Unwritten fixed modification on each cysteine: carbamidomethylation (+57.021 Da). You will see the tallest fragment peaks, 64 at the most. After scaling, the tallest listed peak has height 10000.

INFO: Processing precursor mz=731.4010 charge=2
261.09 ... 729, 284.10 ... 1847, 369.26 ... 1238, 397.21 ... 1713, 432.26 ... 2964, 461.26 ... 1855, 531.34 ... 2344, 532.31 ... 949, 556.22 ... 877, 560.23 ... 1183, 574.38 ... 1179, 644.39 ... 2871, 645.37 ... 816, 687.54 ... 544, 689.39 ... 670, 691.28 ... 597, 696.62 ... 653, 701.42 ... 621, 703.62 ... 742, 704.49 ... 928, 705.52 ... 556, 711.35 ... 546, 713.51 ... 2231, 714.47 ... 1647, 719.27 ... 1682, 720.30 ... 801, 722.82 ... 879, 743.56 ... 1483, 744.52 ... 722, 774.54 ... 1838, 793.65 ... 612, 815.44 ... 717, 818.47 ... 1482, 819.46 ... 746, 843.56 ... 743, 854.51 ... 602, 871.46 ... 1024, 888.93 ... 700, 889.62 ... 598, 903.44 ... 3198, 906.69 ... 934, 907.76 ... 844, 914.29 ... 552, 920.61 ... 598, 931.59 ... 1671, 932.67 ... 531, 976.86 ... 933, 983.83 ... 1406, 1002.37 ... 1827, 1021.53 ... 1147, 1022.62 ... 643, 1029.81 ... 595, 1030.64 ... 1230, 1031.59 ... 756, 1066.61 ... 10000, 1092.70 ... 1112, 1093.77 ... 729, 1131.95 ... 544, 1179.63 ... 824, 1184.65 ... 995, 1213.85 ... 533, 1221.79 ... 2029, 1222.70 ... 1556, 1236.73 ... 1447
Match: (+26)-TIEADYVLVTVGR 85%
Modifications: an acetaldehyde adduct on the N-terminus
Precursor error: -0.0 ppm
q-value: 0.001
Order not shown by the fragments: T1-I2, T10-R13
Explained peaks: 432.26 y4, 531.34 y5, 532.31 y5 13C, 556.22 b5, 644.39 y6, 645.37 y6 13C, 691.28 a6, 701.42 b6-H2O, 719.27 b6, 720.30 b6 13C, 743.56 y7, 744.52 y7 13C, 818.47 b7, 819.46 b7 13C, 889.62 y8-NH3, 903.44 a8, 906.69 y8, 931.59 b8, 932.67 b8 13C, 1021.53 y9, 1022.62 y9 13C, 1030.64 b9, 1031.59 b9 13C, 1092.70 y10, 1093.77 y10 13C, 1221.79 y11, 1222.70 y11 13C

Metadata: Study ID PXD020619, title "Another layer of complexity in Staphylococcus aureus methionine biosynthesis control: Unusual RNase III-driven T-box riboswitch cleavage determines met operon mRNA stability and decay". The sample derives from Staphylococcus aureus subsp. aureus str. Newman. The proteins underwent trypsin digestion. Precursor fragmentation: CID. Expect fragment mass errors of up to 0.5 m/z.